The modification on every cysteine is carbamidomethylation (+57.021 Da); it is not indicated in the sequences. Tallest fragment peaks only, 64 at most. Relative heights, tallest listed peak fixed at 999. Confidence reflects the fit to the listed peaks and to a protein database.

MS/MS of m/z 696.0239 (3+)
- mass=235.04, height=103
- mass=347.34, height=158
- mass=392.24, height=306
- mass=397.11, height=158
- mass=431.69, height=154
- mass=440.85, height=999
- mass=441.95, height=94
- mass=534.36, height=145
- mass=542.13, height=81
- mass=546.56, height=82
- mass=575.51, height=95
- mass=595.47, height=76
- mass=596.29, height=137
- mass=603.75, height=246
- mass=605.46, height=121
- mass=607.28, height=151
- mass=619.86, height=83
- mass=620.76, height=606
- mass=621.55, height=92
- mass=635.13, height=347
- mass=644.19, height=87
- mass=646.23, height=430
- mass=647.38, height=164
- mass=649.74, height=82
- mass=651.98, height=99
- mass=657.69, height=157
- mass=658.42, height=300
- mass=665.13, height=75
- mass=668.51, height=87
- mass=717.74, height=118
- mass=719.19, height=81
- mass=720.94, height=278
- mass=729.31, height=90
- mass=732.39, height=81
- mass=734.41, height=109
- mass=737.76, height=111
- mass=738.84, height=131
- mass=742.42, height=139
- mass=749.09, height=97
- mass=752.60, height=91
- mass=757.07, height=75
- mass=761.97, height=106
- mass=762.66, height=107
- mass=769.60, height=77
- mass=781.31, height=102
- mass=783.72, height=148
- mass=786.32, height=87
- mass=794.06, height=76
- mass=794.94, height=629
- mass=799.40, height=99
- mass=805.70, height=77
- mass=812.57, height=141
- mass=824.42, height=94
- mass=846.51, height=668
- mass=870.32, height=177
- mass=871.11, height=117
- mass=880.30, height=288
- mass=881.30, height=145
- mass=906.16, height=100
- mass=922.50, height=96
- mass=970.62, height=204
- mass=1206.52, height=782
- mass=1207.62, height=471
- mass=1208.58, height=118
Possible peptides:
1) DKIRYQSLSDPHALDAEK (confident)
Modifications: none; Elemental formula: C90H144N26O31; Bonds covered: 7 of 17; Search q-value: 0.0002
What each peak is: 347.34 [y3], 392.24 [y7²⁺], 440.85 [y8²⁺], 546.56 [b9²⁺], 603.75 [b10²⁺], 646.23 [y6], 647.38 [y6 iso1], 658.42 [b5-H2O], 720.94 [b12²⁺], 786.32 [b6-H2O], 870.32 [b15²⁺], 880.30 [y8], 881.30 [y8 iso1], 906.16 [b16²⁺], 970.62 [b17²⁺], 1206.52 [b10], 1207.62 [b10 iso1]

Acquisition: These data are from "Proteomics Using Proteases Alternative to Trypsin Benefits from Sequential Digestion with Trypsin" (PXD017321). This sample is of Schizosaccharomyces pombe OY26 origin. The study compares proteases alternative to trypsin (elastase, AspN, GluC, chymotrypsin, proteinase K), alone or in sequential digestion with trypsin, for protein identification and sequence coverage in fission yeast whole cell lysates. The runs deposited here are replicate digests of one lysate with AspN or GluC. Conditions of this sample: strain: oy26; material: whole cell lysate; extract: in-gel digest with AspN. The protease used was Asp-N. The spectra come from LTQ Orbitrap Elite, and fragmentation was by CID. Fragment masses are of low resolution, good to about 0.5 m/z.